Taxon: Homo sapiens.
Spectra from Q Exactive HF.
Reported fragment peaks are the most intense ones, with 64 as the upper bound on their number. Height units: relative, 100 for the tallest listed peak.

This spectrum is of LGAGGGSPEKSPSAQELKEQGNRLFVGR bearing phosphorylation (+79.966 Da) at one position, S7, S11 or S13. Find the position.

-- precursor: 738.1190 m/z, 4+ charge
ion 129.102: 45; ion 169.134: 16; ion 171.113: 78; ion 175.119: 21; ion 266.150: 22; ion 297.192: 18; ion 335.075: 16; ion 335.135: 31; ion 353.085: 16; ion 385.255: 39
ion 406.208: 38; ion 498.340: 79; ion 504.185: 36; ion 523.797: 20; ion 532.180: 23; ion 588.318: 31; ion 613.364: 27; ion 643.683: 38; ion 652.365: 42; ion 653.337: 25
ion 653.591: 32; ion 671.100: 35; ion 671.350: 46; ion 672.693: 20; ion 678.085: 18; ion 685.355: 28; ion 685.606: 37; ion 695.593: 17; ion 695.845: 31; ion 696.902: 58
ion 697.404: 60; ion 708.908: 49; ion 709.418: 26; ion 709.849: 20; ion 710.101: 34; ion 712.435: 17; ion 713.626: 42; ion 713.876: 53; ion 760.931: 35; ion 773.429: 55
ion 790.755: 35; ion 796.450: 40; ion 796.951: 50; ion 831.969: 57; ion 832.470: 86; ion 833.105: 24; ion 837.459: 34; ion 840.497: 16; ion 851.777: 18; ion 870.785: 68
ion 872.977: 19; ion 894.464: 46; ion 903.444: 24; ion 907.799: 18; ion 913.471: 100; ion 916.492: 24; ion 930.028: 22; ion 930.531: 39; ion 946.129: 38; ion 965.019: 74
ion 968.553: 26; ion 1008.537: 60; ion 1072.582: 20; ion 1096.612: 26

Supporting ion data: y18+++ at 672.693, y21+++ at 790.755 and y18++ at 1008.537. Fit: S7, not S11. Fits S7, not S13: y17+++ at 643.683, y17++ at 965.019 and y18++ at 1008.537. The peptide is LGAGGGS[+79.9663]PEKSPSAQELKEQGNRLFVGR, with the modification on S7.

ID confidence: 95%
Fragment assignments: b2 = 171.113; y1 = 175.119; y9++ = 523.797; y10++ = 588.318; y17+++ = 643.683; y11++ = 652.365; y18+++ = 672.693; y26++++ = 695.593; y26++++ isotope = 695.845; y12++ = 708.908; y12++ isotope = 709.418; y27++++ = 709.849; y27++++ isotope = 710.101; parent-H3PO4++++ = 713.626; parent-H3PO4++++ isotope = 713.876; y13++ = 773.429; y21+++ = 790.755; y14++ = 837.459; y15++ = 872.977; y25+++ = 903.444; y16++ = 916.492; y27+++ = 946.129; y17++ = 965.019; y18++ = 1008.537; y19++ = 1072.582